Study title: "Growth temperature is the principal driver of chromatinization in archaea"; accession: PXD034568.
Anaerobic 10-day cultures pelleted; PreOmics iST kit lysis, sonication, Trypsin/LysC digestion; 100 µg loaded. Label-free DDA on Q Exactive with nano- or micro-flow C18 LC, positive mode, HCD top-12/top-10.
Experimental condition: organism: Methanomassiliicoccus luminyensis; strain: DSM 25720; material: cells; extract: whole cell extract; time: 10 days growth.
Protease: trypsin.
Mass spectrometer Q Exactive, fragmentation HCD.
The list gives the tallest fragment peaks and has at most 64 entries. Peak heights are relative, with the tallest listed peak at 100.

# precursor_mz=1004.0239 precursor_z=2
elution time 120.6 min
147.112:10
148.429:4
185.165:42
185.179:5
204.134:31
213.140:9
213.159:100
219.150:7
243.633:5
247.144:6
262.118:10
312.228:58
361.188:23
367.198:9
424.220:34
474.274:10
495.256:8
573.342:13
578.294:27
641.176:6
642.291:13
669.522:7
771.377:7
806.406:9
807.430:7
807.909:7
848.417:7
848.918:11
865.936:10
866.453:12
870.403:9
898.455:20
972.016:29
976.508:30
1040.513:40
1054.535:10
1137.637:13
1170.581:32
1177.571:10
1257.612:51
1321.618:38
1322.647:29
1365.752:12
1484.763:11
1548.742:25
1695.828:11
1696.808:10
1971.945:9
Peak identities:
- y1, 147.112
- y6, 642.291
- y8, 870.403
- y10, 1040.513
- y11, 1177.571
- y13, 1321.618
- y15, 1548.742
- y16, 1695.828
- y16++, 848.417
- b2, 213.159
- b3, 312.228
- b5, 573.342
- b11, 1137.637
- b13, 1365.752
- a2, 185.165
- int(VF-CO), 219.150
- int(VF), 247.144
- int(FN), 262.118
- int(VFN), 361.188
- int(IVFN), 474.274
- y16++ iso1, 848.918
Sequence: VIVFNLSGHGLLDMGGYSK (confidence 0.99)
PTMs: none; Theoretical neutral mass: 2006.0295 Da; Share of listed intensity explained: 52%; Bond coverage: 10 of 18; Protein match: Tryptophan synthase beta chain (trpB, R9T513); Measured neutral mass: 2006.033 Da; Residues the ladder does not order: V1-I2, S7-G8, G10-L11, L12-D13, M14-S18